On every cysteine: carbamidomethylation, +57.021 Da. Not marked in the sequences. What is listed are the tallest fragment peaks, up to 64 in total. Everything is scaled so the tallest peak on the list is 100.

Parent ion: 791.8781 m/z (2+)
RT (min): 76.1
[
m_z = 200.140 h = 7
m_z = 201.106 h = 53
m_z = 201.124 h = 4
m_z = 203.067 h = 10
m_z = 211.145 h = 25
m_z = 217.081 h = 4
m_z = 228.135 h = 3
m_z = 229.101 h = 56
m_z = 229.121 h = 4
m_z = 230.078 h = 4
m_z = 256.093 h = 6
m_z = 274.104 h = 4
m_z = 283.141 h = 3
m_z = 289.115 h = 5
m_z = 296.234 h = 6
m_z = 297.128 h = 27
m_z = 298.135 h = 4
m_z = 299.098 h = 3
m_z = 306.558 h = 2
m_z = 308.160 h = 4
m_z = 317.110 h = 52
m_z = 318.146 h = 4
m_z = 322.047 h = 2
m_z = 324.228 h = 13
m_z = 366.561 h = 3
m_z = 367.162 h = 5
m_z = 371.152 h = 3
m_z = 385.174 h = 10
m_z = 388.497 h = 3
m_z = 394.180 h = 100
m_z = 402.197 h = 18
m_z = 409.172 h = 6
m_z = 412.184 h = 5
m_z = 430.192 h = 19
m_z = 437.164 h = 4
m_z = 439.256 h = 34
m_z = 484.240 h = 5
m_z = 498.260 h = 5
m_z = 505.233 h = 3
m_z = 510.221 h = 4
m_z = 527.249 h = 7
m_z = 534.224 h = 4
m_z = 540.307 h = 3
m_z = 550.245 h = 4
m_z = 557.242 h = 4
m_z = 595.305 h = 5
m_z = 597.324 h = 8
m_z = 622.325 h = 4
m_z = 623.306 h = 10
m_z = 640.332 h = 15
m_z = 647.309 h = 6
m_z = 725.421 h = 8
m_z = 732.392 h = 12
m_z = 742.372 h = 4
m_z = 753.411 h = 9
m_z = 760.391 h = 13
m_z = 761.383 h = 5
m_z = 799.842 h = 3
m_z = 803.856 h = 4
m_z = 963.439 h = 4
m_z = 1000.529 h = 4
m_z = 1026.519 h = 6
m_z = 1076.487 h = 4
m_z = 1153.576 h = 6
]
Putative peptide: SDNLPLIDTGYPMF
Posterior probability: 99%
Elemental formula: C72H107N15O23S | Backbone bonds with an ion: 9 of 13 | Species: Galleria mellonella | Measured neutral mass: 1581.742 Da | Order taken from the database: S1-D2, D8-G10, M13-F14
Fragment matches: y(2) (297.128), y(3) (394.180), y(4) (557.242), y(10) (1153.576), b(2) (203.067), b(3) (317.110), b(4) (430.192), b(5) (527.249), b(6) (640.332), b(7) (753.411), b(10) (1026.519), b(3)-H2O (299.098), b(4)-H2O (412.184), b(5)-NH3 (510.221), b(6)-H2O (622.325), b(6)-NH3 (623.306), a(3) (289.115), a(4) (402.197), a(7) (725.421), internal NL-CO (200.140), internal PM-CO (201.106), internal ID-CO (201.124), internal LP (211.145), internal DT (217.081), internal NL (228.135), internal PM (229.101), internal ID (229.121), internal DN (230.078), internal DTG-H2O (256.093), internal DTG (274.104), internal GYP (318.146), internal LPL (324.228), internal DTGY (437.164), internal PLID (439.256), internal PLIDT (540.307), internal PLIDTG (597.324)

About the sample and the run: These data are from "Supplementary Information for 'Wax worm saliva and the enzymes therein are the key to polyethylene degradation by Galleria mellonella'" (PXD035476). Sample species: Galleria mellonella. Conditions of this sample: material: saliva; time: larva; medium: beeswax. The peptides come from proteins digested with trypsin. Source instrument: Q Exactive HF.